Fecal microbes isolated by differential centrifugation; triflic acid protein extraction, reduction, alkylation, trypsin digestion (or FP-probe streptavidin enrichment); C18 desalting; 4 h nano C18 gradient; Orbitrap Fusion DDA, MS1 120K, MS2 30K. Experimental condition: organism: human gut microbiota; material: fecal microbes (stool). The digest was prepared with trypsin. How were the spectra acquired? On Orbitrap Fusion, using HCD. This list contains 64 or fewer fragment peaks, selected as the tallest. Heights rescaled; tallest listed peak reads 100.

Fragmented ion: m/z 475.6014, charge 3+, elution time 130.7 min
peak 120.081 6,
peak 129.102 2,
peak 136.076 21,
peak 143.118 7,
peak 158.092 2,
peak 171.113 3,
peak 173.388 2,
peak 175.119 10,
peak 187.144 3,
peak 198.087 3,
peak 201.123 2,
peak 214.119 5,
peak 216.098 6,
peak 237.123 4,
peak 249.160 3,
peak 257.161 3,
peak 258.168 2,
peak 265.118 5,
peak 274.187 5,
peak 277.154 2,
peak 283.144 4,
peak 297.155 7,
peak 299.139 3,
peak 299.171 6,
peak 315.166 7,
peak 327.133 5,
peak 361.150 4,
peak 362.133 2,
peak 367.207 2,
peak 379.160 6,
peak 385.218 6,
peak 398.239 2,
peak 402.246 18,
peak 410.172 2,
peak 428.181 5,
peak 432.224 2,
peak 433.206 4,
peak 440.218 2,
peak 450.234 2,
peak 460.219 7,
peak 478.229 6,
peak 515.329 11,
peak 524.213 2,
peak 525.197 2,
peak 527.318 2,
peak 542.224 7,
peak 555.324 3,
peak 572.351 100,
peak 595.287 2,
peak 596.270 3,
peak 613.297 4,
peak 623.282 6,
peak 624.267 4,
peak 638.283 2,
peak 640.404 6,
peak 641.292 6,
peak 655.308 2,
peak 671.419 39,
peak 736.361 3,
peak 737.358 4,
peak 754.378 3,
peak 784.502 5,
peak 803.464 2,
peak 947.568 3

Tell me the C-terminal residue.
R, arginine.

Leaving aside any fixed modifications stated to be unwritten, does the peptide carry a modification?
Modifications to report: none.

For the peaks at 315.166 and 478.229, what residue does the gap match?
A residue mass of 163.063, that of tyrosine (Y), matches the observed gap of 163.063.

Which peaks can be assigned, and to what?
175.119 [y1], 274.187 [y2], 402.246 [y3], 515.329 [y4], 258.168 [y4 2+], 572.351 [y5], 671.419 [y6], 784.502 [y7], 947.568 [y8], 214.119 [b2], 315.166 [b3], 478.229 [b4], 641.292 [b5], 754.378 [b6], 158.092 [y1-NH3], 257.161 [y2-NH3], 385.218 [y3-NH3], 555.324 [y5-NH3], 297.155 [b3-H2O], 460.219 [b4-H2O], 623.282 [b5-H2O], 624.267 [b5-NH3], 736.361 [b6-H2O], 450.234 [a4], 613.297 [a5], 143.118 [int. GL-CO], 171.113 [int. GL], 198.087 [int. NT-H2O], 216.098 [int. NT], 237.123 [int. TY-CO], 249.160 [int. YI-CO], 265.118 [int. TY], 277.154 [int. YI], 299.139 [int. YY-CO], 299.171 [int. GLQ], 327.133 [int. YY], 361.150 [int. NTY-H2O], 379.160 [int. NTY], 398.239 [int. VGLQ], 410.172 [int. TYY-H2O], 428.181 [int. TYY], 440.218 [int. YYI], 542.224 [int. NTYY], 136.076 [immonium Y]

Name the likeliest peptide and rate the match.
VNTYYIVGLQVR
Match probability: 99%

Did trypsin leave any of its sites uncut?
Count: 0.

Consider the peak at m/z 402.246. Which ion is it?
m/z 402.246 = y3; the last 3 residues (QVR), charge 1+.